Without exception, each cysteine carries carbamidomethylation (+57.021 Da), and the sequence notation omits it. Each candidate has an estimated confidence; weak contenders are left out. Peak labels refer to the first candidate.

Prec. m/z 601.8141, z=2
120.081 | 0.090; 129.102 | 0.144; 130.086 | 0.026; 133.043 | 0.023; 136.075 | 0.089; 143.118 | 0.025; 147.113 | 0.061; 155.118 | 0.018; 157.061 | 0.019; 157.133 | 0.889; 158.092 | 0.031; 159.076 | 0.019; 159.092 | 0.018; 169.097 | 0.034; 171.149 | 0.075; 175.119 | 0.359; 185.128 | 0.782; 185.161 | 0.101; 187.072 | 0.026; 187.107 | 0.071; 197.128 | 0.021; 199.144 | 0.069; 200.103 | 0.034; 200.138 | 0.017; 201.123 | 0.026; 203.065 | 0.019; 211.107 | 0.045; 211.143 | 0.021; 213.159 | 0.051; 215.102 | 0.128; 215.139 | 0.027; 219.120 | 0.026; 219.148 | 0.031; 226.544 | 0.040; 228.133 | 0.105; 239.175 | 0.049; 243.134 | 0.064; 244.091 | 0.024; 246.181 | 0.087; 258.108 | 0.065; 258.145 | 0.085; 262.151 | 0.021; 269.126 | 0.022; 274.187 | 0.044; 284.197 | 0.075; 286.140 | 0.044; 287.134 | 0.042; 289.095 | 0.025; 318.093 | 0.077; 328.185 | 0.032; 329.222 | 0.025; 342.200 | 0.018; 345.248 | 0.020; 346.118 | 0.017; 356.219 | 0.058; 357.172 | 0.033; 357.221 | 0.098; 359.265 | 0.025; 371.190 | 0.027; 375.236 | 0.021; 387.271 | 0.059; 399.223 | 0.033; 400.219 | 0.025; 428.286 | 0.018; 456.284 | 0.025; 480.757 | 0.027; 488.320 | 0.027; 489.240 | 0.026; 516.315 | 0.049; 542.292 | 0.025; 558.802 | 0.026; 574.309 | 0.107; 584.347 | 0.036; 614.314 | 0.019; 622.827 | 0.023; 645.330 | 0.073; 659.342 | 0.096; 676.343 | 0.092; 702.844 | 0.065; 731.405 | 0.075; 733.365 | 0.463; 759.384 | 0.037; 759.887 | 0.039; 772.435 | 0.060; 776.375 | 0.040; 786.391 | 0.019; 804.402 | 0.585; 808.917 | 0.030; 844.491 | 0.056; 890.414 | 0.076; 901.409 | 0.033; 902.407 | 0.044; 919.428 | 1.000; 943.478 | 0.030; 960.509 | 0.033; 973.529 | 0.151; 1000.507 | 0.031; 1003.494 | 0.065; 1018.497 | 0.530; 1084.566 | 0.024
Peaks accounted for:
| m/z | ion |
|---|---|
| 133.043 | imm. C(cam) |
| 157.133 | a2 |
| 158.092 | y1-17 |
| 159.076 | internal-DA-28 |
| 175.119 | y1 |
| 185.128 | b2 |
| 187.072 | internal-DA |
| 187.107 | internal-VD-28 |
| 213.159 | internal-LV |
| 215.102 | internal-VD |
| 215.139 | internal-EI-28 |
| 243.134 | internal-EI |
| 244.091 | internal-DAG |
| 274.187 | y2 |
| 284.197 | b3 |
| 286.140 | internal-VDA |
| 289.095 | internal-AGC |
| 328.185 | internal-LVD |
| 342.200 | internal-EIV |
| 387.271 | y3 |
| 399.223 | b4 |
| 516.315 | y4 |
| 676.343 | y5 |
| 733.365 | y6 |
| 786.391 | y7-18 |
| 804.402 | y7 |
| 902.407 | y8-17 |
| 919.428 | y8 |
| 1018.497 | y9 |
Sequence: ALVDAGCEIVR, probability 0.99
Theoretical neutral mass: 1201.6125 Da
Intensity explained: 63%
From protein: 4-hydroxy-3-methylbut-2-en-1-yl diphosphate synthase (flavodoxin) (ispG, H9UCY4)
Residues: 48-58
Taxon: Fervidobacterium pennivorans
Observed mass: 1201.614 Da
Residues whose order the peaks leave open: A1-L2
Probable second peptide in the scan: VQEINEIISR, 2+, precursor 600.83. Ions: b2 228.133, y2 262.151, y3 375.236, y4 488.320, y6 731.405, y7 844.491, y8 973.529

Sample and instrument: The sample was prepared from Fervidobacterium pennivorans DSM 9078. Recorded for this sample: strain: DSM 9078; genome: CP003260. Protease for the digest: trypsin. Spectra from Orbitrap Exploris 480.